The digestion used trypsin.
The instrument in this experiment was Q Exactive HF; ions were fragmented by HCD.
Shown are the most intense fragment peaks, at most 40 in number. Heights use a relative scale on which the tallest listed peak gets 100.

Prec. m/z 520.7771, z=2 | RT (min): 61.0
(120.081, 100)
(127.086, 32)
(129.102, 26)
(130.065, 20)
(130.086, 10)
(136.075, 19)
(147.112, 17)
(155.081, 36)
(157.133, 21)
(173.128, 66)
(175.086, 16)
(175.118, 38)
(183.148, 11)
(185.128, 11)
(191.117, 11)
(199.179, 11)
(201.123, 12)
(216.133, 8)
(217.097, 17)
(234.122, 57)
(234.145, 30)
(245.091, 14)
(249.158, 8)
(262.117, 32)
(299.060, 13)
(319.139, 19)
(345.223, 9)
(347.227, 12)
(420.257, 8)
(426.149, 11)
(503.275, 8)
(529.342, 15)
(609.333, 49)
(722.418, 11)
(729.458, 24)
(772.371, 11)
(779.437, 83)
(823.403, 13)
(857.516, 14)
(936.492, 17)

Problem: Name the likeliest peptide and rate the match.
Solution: NFGISYLAR (prob. 99%)

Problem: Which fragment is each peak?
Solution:
175.118,y1
609.333,y5
722.418,y6
779.437,y7
262.117,b2
319.139,b3
245.091,b2-NH3
234.122,a2
173.128,IS-CO internal
201.123,IS internal
120.081,imm F
136.075,imm Y
Likely co-fragmented peptide: ALQSLALGLR (2+, m/z 521.32): b2 185.128, y3 345.223, y5 529.342, y7 729.458, y8 857.516